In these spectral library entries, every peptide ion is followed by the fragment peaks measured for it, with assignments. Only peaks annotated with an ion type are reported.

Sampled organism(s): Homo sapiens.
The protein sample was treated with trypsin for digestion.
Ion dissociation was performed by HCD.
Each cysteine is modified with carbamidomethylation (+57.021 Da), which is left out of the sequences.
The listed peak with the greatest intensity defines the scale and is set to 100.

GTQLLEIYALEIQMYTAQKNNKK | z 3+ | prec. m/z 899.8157
- 129.1022=12 [y1-H2O]
- 131.0816=8 [a2]
- 136.0757=15 [Y immonium]
- 141.0660=40 [b2-H2O]
- 147.1126=11 [y1]
- 159.0765=5 [b2]
- 185.1289=4 [AL internal]
- 199.1803=8 [LL-CO internal]
- 212.1036=4 [TQ-H2O internal]
- 214.1553=9 [QL-CO internal]
- 215.1392=11 [LE-CO internal]
- 227.1753=9 [LL internal]
- 230.1143=5 [TQ internal]
- 235.1080=10 [YA internal]
- 242.1501=11 [QL internal]
- 243.1331=29 [LE internal]
- 269.1246=65 [b3-H2O]
- 277.1559=4 [IY internal]
- 287.1354=72 [b3]
- 314.1710=10 [ALE internal]
- 338.2060=11 [LLE-H2O internal]
- 348.1920=15 [IYA internal]
- 356.2172=14 [LLE internal]
- 372.2237=13 [y3-NH3]
- 382.2087=11 [b4-H2O]
- 388.1858=4 [EIY-H2O internal]
- 389.2497=4 [y3]
- 400.2191=49 [b4]
- 406.1960=10 [EIY internal]
- 477.2313=22 [EIYA internal]
- 495.2931=14 [b5-H2O]
- 496.2764=5 [b5-NH3]
- 503.2951=12 [y4]
- 513.3050=20 [b5]
- 624.3279=18 [b6-H2O]
- 631.3878=12 [y5]
- 642.3452=16 [b6]
- 677.3533=4 [y11²⁺]
- 733.8912=10 [y12²⁺]
- 737.4185=8 [b7-H2O]
- 759.4445=9 [y6]
- 798.4127=4 [y13²⁺]
- 830.4788=16 [y7]
- 854.9581=22 [y14²⁺]
- 890.4719=40 [y15²⁺]
- 931.5398=27 [y8]
- 963.5001=15 [y16-NH3²⁺]
- 972.0092=87 [y16²⁺]
- 1028.5533=52 [y17²⁺]
- 1084.0702=4 [y18-H2O²⁺]
- 1084.5662=15 [y18-NH3²⁺]
- 1093.0718=100 [y18²⁺]
- 1141.1166=8 [y19-NH3²⁺]
- 1149.6115=57 [y19²⁺]
- 1206.1534=26 [y20²⁺]
- 1207.6174=4 [y10-H2O]
- 1208.5948=4 [y10-NH3]
- 1225.6445=17 [y10]
- 1226.6538=19 [y10 isotope]
- 1336.6866=11 [y11-NH3]
- 1353.6978=21 [y11]
- 1466.7804=17 [y12]
- 1595.8345=12 [y13]
Confidence: 0.99

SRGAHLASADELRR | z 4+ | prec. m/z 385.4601
- 110.0719=39 [H immonium]
- 112.0875=5 [R-NH3 immonium]
- 131.0818=9 [AS-CO internal]
- 157.1339=7 [LA-CO internal]
- 159.0768=10 [AS internal]
- 175.1193=28 [y1]
- 185.1288=6 [LA internal]
- 222.6561=18 [y3²⁺]
- 226.1305=6 [b2-H2O]
- 227.1145=4 [b2-NH3]
- 244.1423=3 [b2]
- 245.0777=3 [DE internal]
- 255.1328=23 [b5²⁺]
- 274.1037=4 [SAD internal]
- 278.1726=3 [y4-H2O²⁺]
- 287.1773=18 [y4²⁺]
- 301.1618=4 [b3]
- 311.6752=8 [b6²⁺]
- 314.1946=6 [y2-NH3]
- 344.2047=20 [a4]
- 345.1410=3 [ASAD internal]
- 347.1928=3 [b7²⁺]
- 372.1994=32 [b4]
- 380.2102=3 [y6²⁺]
- 381.7057=2 [b8-H2O²⁺]
- 423.7257=20 [y7²⁺]
- 427.2786=6 [y3-NH3]
- 444.3057=3 [y3]
- 450.2380=3 [y8-H2O²⁺]
- 459.2443=47 [y8²⁺]
- 481.2637=23 [a5]
- 483.7427=3 [b10²⁺]
- 492.2330=3 [b5-NH3]
- 509.2591=100 [b5]
- 515.7868=16 [y9²⁺]
- 556.3192=8 [y4-NH3]
- 573.3467=2 [y4]
- 594.3453=3 [a6]
- 622.3441=3 [b6]
- 671.3494=10 [y5-NH3]
- 742.3864=7 [y6-NH3]
- 829.4207=7 [y7-NH3]
Confidence: 0.99